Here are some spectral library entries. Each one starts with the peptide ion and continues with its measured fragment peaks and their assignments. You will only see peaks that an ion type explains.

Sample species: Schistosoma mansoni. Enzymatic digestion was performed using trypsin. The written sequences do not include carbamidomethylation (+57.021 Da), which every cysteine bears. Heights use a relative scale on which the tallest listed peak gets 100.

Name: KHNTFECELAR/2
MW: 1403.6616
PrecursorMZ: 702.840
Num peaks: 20
102.055 2 E immonium
110.072 35 H immonium
120.081 2 F immonium
158.093 2 y1-NH3
175.119 15 y1
216.098 2 internal NT
252.109 8 internal HN
266.162 6 b2
359.242 2 y3
362.194 2 b3-H2O
638.790 2 y10 2+
648.315 9 y5
777.359 10 y6
924.427 18 y7
1007.457 5 y8-H2O
1025.473 39 y8
1121.497 3 y9-H2O
1122.492 12 y9-NH3
1139.516 100 y9
1276.571 12 y10
ID confidence: 99%